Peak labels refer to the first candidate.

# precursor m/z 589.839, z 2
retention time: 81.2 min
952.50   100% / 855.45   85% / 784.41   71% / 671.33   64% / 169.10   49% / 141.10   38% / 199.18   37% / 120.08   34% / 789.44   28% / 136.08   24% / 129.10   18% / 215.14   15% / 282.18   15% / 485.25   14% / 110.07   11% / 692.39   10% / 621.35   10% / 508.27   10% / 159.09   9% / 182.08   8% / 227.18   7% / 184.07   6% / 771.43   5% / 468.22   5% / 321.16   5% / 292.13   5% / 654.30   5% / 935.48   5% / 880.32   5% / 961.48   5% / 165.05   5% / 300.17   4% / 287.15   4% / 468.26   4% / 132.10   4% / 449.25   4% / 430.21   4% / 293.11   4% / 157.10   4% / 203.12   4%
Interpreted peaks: 182.08 (y1), 485.25 (y3), 671.33 (y4), 784.41 (y5), 855.45 (y6), 952.50 (y7), 227.18 (b2), 321.16 (y2-NH3), 468.22 (y3-NH3), 654.30 (y4-NH3), 935.48 (y7-NH3), 199.18 (a2), 141.10 (int. PA-CO), 169.10 (int. PA), 282.18 (int. IPA), 300.17 (int. IW), 468.26 (int. PAIW), 771.43 (int. PAIWFR), 120.08 (immonium F), 136.08 (immonium Y), 159.09 (immonium W)
First choice: IIPAIWFRY
Reliability: almost certain
Not ruled out: none
Mods: none | Theoretical neutral mass: 1177.6648 Da | Explained intensity: 79% | Species: Homo sapiens | Measured neutral mass: 1177.663 Da

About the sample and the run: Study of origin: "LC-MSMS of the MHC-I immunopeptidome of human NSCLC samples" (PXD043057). Sample from Homo sapiens. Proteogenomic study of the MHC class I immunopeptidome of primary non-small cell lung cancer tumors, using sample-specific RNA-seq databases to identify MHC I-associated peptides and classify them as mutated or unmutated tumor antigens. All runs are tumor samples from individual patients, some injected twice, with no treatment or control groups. Conditions of this sample: material: lung tumor tissue; clinical group: non-small cell lung carcinoma; extract: MHC class I immunoprecipitation (W6/32), eluted peptides. These peptides were analyzed without prior protease digestion. What were the spectra measured on? orbitrap.